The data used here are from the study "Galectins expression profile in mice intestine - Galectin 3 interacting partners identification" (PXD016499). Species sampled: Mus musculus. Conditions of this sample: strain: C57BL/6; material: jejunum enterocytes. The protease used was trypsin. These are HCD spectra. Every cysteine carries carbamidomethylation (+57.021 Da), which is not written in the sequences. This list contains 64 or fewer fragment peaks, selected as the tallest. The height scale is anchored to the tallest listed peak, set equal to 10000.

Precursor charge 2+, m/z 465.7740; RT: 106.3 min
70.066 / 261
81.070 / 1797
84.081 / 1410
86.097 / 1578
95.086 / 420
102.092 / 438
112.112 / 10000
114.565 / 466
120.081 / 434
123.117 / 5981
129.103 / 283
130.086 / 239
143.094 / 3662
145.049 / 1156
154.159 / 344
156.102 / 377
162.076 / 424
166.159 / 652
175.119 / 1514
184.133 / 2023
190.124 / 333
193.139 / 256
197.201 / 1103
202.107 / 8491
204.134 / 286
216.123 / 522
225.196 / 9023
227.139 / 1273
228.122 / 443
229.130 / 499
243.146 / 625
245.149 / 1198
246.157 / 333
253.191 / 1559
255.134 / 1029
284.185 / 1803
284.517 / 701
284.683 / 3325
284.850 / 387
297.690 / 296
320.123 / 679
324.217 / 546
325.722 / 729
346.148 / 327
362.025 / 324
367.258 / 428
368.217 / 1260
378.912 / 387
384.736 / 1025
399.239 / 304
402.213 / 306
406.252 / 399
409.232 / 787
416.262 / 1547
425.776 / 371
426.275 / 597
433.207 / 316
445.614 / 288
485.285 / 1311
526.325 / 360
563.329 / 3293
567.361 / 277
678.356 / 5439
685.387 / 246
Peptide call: (+26.02)-ILDFGLAR - 75%
What each peak is: 175.119 y1 | 246.157 y2 | 416.262 y4 | 563.329 y5 | 678.356 y6 | 253.191 b2 | 368.217 b3 | 685.387 b6 | 229.130 y2-NH3 | 112.112 a1 | 225.196 a2 | 320.123 internal-DFG | 433.207 internal-LDFG | 86.097 Imm-L/I | 120.081 Imm-F